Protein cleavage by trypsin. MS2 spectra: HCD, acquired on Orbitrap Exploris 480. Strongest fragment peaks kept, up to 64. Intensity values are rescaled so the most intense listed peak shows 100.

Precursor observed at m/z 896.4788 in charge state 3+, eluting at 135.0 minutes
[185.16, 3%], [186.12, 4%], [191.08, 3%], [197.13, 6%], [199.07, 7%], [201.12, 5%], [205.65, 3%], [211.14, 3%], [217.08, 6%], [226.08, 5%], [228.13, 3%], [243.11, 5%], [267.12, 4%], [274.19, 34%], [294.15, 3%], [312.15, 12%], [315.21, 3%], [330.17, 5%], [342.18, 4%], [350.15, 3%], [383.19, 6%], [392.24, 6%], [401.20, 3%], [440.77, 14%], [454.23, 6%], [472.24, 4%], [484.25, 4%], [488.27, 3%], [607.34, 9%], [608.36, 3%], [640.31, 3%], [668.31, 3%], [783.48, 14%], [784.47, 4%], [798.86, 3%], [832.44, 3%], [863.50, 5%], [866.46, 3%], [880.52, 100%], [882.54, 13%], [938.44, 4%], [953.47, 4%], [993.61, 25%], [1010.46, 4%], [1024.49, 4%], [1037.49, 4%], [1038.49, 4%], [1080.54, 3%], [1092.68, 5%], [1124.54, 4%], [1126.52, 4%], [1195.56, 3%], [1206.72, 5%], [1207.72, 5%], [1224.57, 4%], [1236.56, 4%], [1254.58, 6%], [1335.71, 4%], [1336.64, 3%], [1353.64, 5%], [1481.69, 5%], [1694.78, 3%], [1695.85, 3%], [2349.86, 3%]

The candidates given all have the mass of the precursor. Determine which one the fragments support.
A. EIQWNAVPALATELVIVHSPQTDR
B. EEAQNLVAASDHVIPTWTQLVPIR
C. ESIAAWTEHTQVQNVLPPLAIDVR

Answer: C
A count of matched b and y ions gives 0 for A, 0 for B and 16 for C.

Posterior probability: 99%
Fragment assignments: {"199.07": "b2-H2O", "201.12": "internal SI", "211.14": "internal LP", "217.08": "b2", "228.13": "internal QV", "243.11": "internal QN", "274.19": "y2", "312.15": "b3-H2O", "330.17": "b3", "342.18": "internal VQN", "383.19": "b4-H2O", "392.24": "y7^2", "401.20": "b4", "440.77": "y8^2", "454.23": "b5-H2O", "472.24": "b5", "607.34": "internal PPLAID", "640.31": "b6-H2O", "783.48": "y7", "863.50": "y8-NH3", "880.52": "y8", "993.61": "y9", "1092.68": "y10", "1126.52": "b10", "1206.72": "y11", "1207.72": "y11 M+1", "1236.56": "b11-H2O", "1254.58": "b11", "1353.64": "b12", "1481.69": "b13"}